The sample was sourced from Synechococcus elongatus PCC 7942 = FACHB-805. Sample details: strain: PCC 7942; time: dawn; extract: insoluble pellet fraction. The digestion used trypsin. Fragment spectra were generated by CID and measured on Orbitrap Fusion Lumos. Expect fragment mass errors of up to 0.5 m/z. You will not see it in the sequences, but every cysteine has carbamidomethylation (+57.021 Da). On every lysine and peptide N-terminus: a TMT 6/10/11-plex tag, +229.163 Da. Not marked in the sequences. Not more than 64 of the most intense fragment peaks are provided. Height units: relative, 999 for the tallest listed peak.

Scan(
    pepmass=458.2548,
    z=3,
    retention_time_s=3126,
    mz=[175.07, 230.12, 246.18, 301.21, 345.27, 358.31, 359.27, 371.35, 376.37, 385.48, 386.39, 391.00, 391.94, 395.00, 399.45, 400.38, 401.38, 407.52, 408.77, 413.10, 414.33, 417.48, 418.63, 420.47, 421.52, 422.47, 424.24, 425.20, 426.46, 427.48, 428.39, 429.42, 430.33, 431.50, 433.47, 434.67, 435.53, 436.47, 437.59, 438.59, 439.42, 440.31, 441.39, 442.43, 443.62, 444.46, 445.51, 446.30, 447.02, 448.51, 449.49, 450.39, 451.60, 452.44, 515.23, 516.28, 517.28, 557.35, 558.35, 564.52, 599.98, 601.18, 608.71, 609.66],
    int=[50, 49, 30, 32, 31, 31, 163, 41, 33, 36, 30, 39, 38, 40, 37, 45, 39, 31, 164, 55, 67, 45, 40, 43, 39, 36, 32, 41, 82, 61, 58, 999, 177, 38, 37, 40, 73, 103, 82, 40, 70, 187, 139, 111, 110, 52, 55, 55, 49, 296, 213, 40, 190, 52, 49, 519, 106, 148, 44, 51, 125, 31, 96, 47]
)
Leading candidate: GGGDSGRPTLAR (99%)
Elemental formula: C53[13C]4H98N19[15N]O19 | Matched intensity: 39%
Peak labels: {"175.07": "y1", "246.18": "y2", "359.27": "y3", "408.77": "b7 2+", "429.42": "y8 2+", "516.28": "b4", "517.28": "b4 iso1", "557.35": "y5", "558.35": "y5 iso1", "599.98": "b11 2+"}